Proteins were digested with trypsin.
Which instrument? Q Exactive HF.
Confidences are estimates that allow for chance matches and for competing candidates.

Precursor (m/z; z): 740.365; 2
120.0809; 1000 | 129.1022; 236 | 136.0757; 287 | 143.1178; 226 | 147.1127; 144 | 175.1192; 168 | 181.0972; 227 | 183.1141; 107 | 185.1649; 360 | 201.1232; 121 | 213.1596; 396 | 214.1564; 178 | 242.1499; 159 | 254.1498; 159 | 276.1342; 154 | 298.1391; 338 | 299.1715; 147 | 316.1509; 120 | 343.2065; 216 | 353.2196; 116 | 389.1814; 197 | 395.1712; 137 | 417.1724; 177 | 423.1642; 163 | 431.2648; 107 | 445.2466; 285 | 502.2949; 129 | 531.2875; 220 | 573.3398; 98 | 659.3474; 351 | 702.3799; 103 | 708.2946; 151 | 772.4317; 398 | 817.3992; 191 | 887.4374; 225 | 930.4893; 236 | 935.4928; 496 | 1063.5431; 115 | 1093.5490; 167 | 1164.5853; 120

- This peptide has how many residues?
  Peptide length = 13 residues.

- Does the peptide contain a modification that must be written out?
  Yes, modified as follows: cyclisation to pyroglutamate on the N-terminus.

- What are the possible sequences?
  {"[Gln->pyro-Glu]-QSAFQYLQSTPAR": 0.99}

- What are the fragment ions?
  imm. F 120.08 | y8 935.49 | y7 772.43 | y6 659.35 | imm. Y 136.08 | y5 531.29 | y3 343.21 | a4 389.18 | internal LQ-CO 214.16 | b4 417.17 | y1 175.12 | internal LQ 242.15 | internal FQ 276.13 | b6 708.29 | y9 1063.54

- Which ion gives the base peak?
  m/z 120.0809 is imm. F: the immonium ion of phenylalanine.